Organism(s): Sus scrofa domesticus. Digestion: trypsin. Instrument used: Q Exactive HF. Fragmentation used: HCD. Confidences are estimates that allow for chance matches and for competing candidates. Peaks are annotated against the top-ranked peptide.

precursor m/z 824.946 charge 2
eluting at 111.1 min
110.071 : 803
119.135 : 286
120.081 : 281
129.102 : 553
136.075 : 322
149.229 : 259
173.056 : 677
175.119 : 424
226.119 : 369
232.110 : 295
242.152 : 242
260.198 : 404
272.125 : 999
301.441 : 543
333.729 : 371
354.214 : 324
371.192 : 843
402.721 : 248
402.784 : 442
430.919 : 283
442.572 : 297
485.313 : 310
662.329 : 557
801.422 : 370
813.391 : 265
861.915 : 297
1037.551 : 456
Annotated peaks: Imm-H 110.07; b1+ 173.06; int PQ 226.12; int LQ 242.15; y2+ 260.20; b2+ 272.13; int PQK 354.21; b3+ 371.19; y4+ 485.31; y7+ 801.42; y9+ 1037.55
ID: (carb)-EVVLQHVGQMPQKL
Confidence: 0.90
Backbone bonds with an ion: 7 of 13; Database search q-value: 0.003; Order not fixed by the main ion series: L4-Q5, H6-V7, G8-M10, P11-Q12, K13-L14